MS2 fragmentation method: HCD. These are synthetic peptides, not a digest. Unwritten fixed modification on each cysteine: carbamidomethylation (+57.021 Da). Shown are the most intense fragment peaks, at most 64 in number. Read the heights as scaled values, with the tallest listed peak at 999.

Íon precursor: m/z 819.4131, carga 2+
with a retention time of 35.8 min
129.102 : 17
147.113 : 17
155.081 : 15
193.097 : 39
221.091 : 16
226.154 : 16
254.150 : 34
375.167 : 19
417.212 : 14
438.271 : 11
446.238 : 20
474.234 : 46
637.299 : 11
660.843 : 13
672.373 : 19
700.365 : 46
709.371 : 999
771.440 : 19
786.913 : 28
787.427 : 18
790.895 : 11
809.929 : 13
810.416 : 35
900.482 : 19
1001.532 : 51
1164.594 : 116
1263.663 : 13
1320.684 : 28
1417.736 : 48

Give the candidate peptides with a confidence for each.
1. GYPGVYTEVSFYKK - secure, 99%

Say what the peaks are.
- 129.10: y1-H2O
- 147.11: y1
- 155.08: int PG
- 193.10: a2
- 221.09: b2
- 254.15: int PGV
- 375.17: b4
- 417.21: int YPGV
- 438.27: y3
- 446.24: a5
- 474.23: b5
- 637.30: b6
- 660.84: y11++
- 672.37: y5
- 700.37: y12-H2O++
- 709.37: y12++
- 771.44: y6
- 810.42: parent-H2O++
- 900.48: y7
- 1001.53: y8
- 1164.59: y9
- 1263.66: y10
- 1320.68: y11
- 1417.74: y12

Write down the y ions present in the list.
y1, y3, y5, y6, y7, y8, y9, y10, y11 and y12.

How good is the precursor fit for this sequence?
The error is -1.3 ppm relative to the theoretical m/z of 819.4141.

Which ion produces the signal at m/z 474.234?
m/z 474.234 is identified as b5, representing the first 5 residues (GYPGV), charge 1+.

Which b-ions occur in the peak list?
b2, b4, b5 and b6.